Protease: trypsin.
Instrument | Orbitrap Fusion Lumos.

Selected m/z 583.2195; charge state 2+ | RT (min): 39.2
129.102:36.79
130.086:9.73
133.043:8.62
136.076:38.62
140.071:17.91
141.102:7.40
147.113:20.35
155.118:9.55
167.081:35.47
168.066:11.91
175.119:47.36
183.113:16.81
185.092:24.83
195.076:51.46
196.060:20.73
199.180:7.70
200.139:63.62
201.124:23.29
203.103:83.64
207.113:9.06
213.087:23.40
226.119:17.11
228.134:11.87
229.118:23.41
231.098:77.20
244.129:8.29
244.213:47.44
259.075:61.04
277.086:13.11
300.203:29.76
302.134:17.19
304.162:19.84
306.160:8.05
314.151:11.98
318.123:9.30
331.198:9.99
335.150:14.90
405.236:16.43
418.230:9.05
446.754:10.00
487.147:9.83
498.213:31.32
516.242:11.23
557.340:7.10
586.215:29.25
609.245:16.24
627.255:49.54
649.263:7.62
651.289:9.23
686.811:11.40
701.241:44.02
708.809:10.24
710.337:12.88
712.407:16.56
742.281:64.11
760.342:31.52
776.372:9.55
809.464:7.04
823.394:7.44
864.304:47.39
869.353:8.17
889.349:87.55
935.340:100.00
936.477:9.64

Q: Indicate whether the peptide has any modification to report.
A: Yes, the peptide bears oxidation on M2 and carbamidomethylation on C7.

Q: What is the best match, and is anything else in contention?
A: EM(+15.99)FDEYC(+57.02)R
P(correct): 0.99

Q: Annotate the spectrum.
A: 133.043 [imm(C(cam))], 136.076 [imm(Y)], 175.119 [y1], 213.087 [b2-CH4SO], 259.075 [b2-H2O], 277.086 [b2], 318.123 [y2-NH3], 335.150 [y2], 498.213 [y3], 609.245 [y4-H2O], 627.255 [y4], 742.281 [y5], 889.349 [y6]

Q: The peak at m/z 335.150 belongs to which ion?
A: The peak at m/z 335.150 comes from y2, that is, the last 2 residues (CR), charge 1+.